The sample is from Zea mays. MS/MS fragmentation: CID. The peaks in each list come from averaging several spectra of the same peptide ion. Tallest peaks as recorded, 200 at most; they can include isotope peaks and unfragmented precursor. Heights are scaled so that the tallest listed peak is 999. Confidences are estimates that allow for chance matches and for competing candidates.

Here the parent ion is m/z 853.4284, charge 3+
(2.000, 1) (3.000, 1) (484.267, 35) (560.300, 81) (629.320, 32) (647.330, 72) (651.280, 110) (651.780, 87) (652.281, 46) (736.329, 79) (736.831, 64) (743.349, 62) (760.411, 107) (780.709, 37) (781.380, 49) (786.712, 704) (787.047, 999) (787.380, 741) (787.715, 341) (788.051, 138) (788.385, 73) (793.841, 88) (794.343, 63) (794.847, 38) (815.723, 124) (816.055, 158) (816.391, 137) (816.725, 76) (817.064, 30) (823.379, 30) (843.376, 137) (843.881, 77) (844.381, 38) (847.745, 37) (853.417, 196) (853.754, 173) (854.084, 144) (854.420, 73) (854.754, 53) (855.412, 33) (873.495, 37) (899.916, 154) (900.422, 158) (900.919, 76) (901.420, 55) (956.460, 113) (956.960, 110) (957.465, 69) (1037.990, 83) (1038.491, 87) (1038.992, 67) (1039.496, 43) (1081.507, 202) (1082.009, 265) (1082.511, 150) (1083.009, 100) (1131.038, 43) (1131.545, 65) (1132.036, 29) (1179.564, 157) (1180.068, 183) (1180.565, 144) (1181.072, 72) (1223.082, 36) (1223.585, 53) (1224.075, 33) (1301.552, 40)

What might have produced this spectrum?
1. ISPVSYLLVDGIPHEDHMNHTAL, probability 99%

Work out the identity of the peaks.
484.27 -> b5 | 560.30 -> int. PVSYL | 629.32 -> b6-H2O | 647.33 -> b6 | 651.28 -> y11++ | 651.78 -> y11++ isotope | 652.28 -> y11++ 2nd isotope | 736.33 -> y13++ | 736.83 -> y13++ isotope | 760.41 -> b7 | 786.71 -> y21+++ | 787.05 -> y21+++ isotope | 787.38 -> y21+++ 2nd isotope | 787.72 -> y21+++ 3rd isotope | 793.84 -> y14++ | 794.34 -> y14++ isotope | 794.85 -> y14++ 2nd isotope | 815.72 -> y22+++ | 816.06 -> y22+++ isotope | 816.39 -> y22+++ 2nd isotope | 816.73 -> y22+++ 3rd isotope | 823.38 -> y7 | 843.38 -> y15++ | 843.88 -> y15++ isotope | 844.38 -> y15++ 2nd isotope | 847.75 -> parent-NH3+++ | 853.42 -> parent+++ | 853.75 -> parent+++ isotope | 854.08 -> parent+++ 2nd isotope | 854.42 -> parent+++ 3rd isotope | 873.50 -> b8 | 899.92 -> y16++ | 900.42 -> y16++ isotope | 900.92 -> y16++ 2nd isotope | 901.42 -> y16++ 3rd isotope | 956.46 -> y17++ | 956.96 -> y17++ isotope | 957.47 -> y17++ 2nd isotope | 1037.99 -> y18++ | 1038.49 -> y18++ isotope | 1038.99 -> y18++ 2nd isotope | 1039.50 -> y18++ 3rd isotope | 1081.51 -> y19++ | 1082.01 -> y19++ isotope | 1082.51 -> y19++ 2nd isotope | 1083.01 -> y19++ 3rd isotope | 1131.04 -> y20++ | 1131.55 -> y20++ isotope | 1132.04 -> y20++ 2nd isotope | 1179.56 -> y21++ | 1180.07 -> y21++ isotope | 1180.57 -> y21++ 2nd isotope | 1181.07 -> y21++ 3rd isotope | 1223.08 -> y22++ | 1223.59 -> y22++ isotope | 1224.08 -> y22++ 2nd isotope | 1301.55 -> y11